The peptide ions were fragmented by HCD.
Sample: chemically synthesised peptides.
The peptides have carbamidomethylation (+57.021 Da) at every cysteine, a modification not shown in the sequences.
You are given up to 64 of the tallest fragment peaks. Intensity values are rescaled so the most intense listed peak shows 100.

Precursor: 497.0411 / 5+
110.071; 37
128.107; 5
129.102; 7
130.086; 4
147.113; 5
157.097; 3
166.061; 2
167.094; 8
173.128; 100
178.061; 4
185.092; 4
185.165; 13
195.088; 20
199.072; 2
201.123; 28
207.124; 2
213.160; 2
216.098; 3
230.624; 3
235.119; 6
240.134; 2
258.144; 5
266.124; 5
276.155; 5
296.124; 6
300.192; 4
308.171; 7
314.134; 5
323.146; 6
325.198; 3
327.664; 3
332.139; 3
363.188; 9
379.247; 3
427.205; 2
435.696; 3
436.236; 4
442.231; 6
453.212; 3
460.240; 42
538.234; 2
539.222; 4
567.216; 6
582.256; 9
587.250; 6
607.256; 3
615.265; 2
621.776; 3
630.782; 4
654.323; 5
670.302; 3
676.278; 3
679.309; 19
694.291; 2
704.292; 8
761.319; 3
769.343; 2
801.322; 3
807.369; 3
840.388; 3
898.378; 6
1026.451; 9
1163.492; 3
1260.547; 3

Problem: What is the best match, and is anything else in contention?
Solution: SLVLGHQSQSSPPHGEADGHPSEK
Reliability: 0.99
Not ruled out: -

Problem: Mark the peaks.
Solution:
y1	147.11
y2	276.16
y3	363.19
y4	460.24
y4++	230.62
y6	654.32
y6++	327.66
y7	769.34
y8	840.39
y10	1026.45
y11	1163.49
y11++	582.26
y12	1260.55
y12++	630.78
y13++	679.31
y13+++	453.21
b2	201.12
b3	300.19
y1-H2O	129.10
y1-NH3	130.09
y2-H2O	258.14
y4-H2O	442.23
y12-H2O++	621.78
y13-H2O++	670.30
a2	173.13
internal SP-CO	157.10
internal GH-CO	167.09
internal SP	185.09
internal LV-CO	185.17
internal GH	195.09
internal PH-CO	207.12
internal LV	213.16
internal QS	216.10
internal PH	235.12
internal HQ	266.12
internal PSE-H2O	296.12
internal LGH	308.17
internal PSE	314.13
internal GHQ	323.15
immonium H	110.07

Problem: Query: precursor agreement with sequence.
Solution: The m/z should be 497.0409 in theory, so the error is +0.4 ppm.

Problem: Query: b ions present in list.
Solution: b2 and b3.